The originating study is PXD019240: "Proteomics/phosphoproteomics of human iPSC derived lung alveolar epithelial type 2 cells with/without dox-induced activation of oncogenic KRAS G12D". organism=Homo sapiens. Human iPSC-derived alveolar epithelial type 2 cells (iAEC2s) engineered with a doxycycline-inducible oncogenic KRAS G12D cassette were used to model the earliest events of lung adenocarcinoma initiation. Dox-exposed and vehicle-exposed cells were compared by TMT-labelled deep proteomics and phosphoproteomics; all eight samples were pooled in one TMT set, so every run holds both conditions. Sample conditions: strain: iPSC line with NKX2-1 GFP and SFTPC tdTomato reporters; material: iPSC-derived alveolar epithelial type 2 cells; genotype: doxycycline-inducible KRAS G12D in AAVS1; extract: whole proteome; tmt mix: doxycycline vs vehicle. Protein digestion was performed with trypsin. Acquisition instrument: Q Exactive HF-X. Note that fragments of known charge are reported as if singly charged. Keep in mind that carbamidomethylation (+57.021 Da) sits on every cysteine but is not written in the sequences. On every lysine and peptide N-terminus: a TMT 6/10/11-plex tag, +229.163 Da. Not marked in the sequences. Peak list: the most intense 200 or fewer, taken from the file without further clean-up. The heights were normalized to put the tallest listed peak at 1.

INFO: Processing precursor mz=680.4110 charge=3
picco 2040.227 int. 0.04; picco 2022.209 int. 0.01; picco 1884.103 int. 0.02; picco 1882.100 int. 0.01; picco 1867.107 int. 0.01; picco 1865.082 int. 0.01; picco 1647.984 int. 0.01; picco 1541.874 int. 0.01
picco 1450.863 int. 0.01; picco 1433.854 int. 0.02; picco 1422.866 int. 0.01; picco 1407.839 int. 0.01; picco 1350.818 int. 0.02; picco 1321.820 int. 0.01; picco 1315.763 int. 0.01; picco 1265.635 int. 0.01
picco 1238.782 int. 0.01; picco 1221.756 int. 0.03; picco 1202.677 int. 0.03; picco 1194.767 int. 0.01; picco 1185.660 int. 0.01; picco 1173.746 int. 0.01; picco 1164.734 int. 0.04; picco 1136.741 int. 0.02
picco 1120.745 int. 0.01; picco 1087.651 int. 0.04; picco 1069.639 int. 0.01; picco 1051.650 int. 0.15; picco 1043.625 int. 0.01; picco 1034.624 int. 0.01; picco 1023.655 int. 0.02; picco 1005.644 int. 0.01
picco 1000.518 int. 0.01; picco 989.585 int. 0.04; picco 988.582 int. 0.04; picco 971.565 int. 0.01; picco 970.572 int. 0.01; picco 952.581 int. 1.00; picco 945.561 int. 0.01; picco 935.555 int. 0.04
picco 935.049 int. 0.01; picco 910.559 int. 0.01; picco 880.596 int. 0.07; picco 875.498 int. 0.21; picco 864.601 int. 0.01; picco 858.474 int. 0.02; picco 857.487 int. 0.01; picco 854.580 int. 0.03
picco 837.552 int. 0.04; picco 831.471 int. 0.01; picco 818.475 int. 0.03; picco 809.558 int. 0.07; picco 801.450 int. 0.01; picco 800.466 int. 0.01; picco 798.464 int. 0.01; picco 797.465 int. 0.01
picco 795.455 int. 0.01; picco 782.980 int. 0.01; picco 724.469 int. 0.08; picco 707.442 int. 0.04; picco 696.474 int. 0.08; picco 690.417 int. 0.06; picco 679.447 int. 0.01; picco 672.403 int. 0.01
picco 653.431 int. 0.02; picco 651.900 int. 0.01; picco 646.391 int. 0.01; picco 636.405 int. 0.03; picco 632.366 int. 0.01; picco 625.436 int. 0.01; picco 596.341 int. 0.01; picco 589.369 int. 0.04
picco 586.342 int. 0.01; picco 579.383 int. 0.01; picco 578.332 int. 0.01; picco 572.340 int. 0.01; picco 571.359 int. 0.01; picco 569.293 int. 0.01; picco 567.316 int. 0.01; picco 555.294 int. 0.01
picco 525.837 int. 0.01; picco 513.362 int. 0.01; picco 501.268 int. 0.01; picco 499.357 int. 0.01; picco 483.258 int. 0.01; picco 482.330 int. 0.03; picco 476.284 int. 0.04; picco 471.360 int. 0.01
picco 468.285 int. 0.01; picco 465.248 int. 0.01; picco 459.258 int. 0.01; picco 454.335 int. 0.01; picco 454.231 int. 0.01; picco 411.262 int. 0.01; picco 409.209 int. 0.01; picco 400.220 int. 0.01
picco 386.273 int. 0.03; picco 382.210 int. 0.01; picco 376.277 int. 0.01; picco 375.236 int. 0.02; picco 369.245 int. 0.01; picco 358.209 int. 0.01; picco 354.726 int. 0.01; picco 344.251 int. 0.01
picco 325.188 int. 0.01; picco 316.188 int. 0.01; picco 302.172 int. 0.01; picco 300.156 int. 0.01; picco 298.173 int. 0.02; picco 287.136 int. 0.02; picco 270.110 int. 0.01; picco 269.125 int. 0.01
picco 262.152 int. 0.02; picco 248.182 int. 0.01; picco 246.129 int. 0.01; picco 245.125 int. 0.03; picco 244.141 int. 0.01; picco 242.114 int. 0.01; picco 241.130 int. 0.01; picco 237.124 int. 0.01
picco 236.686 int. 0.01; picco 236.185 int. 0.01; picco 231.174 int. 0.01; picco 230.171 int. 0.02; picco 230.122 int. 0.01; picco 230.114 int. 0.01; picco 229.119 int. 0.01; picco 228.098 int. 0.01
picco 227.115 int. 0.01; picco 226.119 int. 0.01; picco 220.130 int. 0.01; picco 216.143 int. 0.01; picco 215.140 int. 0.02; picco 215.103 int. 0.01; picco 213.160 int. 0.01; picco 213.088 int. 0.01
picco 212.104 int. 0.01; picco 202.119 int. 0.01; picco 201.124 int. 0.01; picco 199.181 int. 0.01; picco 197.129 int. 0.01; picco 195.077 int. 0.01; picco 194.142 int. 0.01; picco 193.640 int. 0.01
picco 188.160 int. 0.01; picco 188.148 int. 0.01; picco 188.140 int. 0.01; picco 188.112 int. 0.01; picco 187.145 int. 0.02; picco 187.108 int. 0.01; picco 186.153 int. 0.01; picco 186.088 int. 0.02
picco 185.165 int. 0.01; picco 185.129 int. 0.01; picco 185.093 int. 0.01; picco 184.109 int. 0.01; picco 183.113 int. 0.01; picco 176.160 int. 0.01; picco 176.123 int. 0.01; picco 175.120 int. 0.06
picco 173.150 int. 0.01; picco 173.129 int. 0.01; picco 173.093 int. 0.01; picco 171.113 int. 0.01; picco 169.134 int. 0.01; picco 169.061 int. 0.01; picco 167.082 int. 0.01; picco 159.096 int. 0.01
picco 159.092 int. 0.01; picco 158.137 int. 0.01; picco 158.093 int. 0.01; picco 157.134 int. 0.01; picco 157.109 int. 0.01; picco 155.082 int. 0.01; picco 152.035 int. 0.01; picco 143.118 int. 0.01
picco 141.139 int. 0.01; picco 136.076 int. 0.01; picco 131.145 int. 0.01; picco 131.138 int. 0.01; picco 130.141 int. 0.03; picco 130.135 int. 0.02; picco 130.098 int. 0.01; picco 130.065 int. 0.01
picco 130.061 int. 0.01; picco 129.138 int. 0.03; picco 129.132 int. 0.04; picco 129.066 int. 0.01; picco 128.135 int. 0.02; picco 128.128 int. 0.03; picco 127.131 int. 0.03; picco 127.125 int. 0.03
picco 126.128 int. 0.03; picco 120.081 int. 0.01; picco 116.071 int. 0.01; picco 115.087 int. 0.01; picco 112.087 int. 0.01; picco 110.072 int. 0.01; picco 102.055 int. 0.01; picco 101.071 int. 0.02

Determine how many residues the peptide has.
Peptide length = 17 residues.

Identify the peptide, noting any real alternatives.
RLPGAIDVIGQTITISR
Probability correct: 99%

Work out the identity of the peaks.
101.071 -> immonium Q, 112.087 -> immonium R-NH3, 126.128 -> reporter ion, 127.125 -> reporter ion, 127.131 -> reporter ion, 128.128 -> reporter ion, 128.135 -> reporter ion, 129.066 -> int(GA), 129.132 -> reporter ion, 129.138 -> reporter ion, 130.135 -> reporter ion, 130.141 -> reporter ion, 131.138 -> reporter ion, 131.145 -> reporter ion, 143.118 -> int(IG-CO), 155.082 -> int(PG), 157.109 -> y1-H2O, 157.134 -> int(AI-CO), 158.093 -> y1-NH3, 159.096 -> y1-NH3 13C, 171.113 -> int(IG), 173.129 -> int(IS-CO), 175.120 -> y1, 176.123 -> y1 13C, 183.113 -> int(IS-H2O), 185.129 -> int(AI), 185.165 -> int(VI-CO), 186.088 -> int(GQ), 187.108 -> int(DV-CO), 187.145 -> int(TI-CO), 188.112 -> int(DV-CO) 13C, 188.148 -> int(TI-CO) 13C, 193.640 -> b1++, 194.142 -> b1++ 13C, 197.129 -> int(TI-H2O), 201.124 -> int(IS), 202.119 -> int(QT-CO), 212.104 -> int(QT-H2O), 213.160 -> int(VI), 215.103 -> int(DV), 215.140 -> int(TI), 216.143 -> int(TI) 13C, 226.119 -> int(PGA), 229.119 -> int(ID), 230.114 -> int(QT), 230.122 -> int(ID) 13C, 230.171 -> cleaved tag, 231.174 -> cleaved tag 13C, 244.141 -> y2-H2O, 245.125 -> y2-NH3, 246.129 -> y2-NH3 13C, 262.152 -> y2, 269.125 -> int(GQT-H2O), 287.136 -> int(GQT), 300.156 -> int(AID), 302.172 -> int(TIS), 316.188 -> int(TIT), 358.209 -> y3-NH3, 375.236 -> y3, 386.273 -> b1, 400.220 -> int(IGQT), 454.231 -> int(PGAID), 459.258 -> y4-NH3, 468.285 -> b7-NH3++, 471.360 -> a2, 476.284 -> y4, 482.330 -> b2-NH3, 499.357 -> b2, 571.359 -> y5-H2O, 572.340 -> y5-NH3, 579.383 -> b3-NH3, 589.369 -> y5, 625.436 -> a4, 636.405 -> b4-NH3, 653.431 -> b4, 672.403 -> y6-H2O, 690.417 -> y6, 696.474 -> a5, 707.442 -> b5-NH3, 724.469 -> b5, 800.466 -> y7-H2O, 801.450 -> y7-NH3, 809.558 -> a6, 818.475 -> y7, 837.552 -> b6, 857.487 -> y8-H2O, 858.474 -> y8-NH3, 875.498 -> y8, 935.555 -> b7-NH3, 952.581 -> b7, 970.572 -> y9-H2O, 988.582 -> y9, 1023.655 -> a8, 1034.624 -> b8-NH3, 1051.650 -> b8, 1069.639 -> y10-H2O, 1087.651 -> y10, 1136.741 -> a9, 1164.734 -> b9, 1185.660 -> y11-NH3, 1202.677 -> y11, 1221.756 -> b10, 1315.763 -> y12, 1422.866 -> a12, 1450.863 -> b12

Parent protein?
Pre-mRNA 3'-end-processing factor FIP1 (FIP1L1, Q6UN15), residues 309 to 325.

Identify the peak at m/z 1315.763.
Identity of m/z 1315.763: y12 - the last 12 residues (IDVIGQTITISR), charge 1+.

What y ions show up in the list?
y1, y2, y3, y4, y5, y6, y7, y8, y9, y10, y11 and y12.

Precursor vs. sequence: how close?
Theoretical m/z = 680.4107, thus error = +0.5 ppm.